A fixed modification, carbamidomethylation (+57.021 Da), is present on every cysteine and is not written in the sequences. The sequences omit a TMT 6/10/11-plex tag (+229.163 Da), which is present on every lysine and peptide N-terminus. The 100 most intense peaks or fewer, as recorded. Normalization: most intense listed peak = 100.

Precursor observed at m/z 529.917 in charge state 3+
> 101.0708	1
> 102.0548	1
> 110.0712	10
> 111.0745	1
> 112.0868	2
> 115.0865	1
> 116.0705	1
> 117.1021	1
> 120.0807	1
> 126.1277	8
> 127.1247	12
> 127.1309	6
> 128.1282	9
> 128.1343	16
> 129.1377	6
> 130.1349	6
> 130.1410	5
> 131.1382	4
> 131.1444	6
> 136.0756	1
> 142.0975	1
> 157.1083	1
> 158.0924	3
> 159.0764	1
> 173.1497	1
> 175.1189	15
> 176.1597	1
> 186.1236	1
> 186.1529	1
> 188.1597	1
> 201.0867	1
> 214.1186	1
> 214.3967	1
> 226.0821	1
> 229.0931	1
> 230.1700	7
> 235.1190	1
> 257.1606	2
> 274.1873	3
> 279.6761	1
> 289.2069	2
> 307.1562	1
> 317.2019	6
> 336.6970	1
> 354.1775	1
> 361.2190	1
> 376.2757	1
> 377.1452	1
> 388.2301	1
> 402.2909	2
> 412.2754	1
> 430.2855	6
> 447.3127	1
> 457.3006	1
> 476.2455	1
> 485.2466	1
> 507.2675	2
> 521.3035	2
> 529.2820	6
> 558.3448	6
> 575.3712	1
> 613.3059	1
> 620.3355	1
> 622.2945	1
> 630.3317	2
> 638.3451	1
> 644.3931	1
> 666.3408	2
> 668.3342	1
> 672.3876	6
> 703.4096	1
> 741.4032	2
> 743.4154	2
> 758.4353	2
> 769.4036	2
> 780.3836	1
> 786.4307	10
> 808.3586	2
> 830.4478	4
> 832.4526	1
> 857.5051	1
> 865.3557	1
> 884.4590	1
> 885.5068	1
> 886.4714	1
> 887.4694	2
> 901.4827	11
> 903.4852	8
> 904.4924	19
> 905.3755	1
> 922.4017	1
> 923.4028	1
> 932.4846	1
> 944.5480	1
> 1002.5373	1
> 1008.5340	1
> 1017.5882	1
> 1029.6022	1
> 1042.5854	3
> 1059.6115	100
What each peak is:
- y1 +R, 175.1189
- y4 +NFA, 507.2675
- y5 +D, 622.2945
- y7 +GE, 808.3586
- y8 +N, 922.4017
- b1 +S, 317.2019
- b4 +PDH, 666.3408
- b5 +N, 780.3836
- y1-H2O, 157.1083
- y1-NH3, 158.0924
- y8-NH3, 905.3755
- a1, 289.2069
- a4, 638.3451
- Imm-E, 102.0548
- Imm-H, 110.0712
- Imm-R-NH3, 112.0868
- Imm-F, 120.0807
- whole tag, 230.1700
- tag reporter, 126.1277
- tag reporter, 127.1247
- tag reporter, 127.1309
- tag reporter, 128.1282
- tag reporter, 128.1343
- tag reporter, 129.1377
- tag reporter, 130.1349
- tag reporter, 130.1410
- tag reporter, 131.1382
- tag reporter, 131.1444
- Imm-H isotope, 111.0745
Interpretation: SPDHNGEDNFAR - 99%
Modified residues: only the fixed ones; Calculated mass: 1586.7276 Da; Cleavages seen: 6 of 11; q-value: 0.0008; Protein: Tyrosine-protein phosphatase non-receptor type 12 (PTPN12, Q05209); Organism: Homo sapiens; Neutral mass: 1586.729 Da

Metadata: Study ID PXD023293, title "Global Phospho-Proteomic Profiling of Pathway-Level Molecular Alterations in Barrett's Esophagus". Sample species: Homo sapiens. Conditions of this sample: material: esophageal biopsy; multiplexed: Barrett's esophagus, paired adjacent normal and non-Barrett's control biopsies. Protein cleavage by trypsin. Instrument used: Q Exactive HF-X. Multiply charged fragments may be listed at their singly charged m/z, since the data were charge-deconvoluted.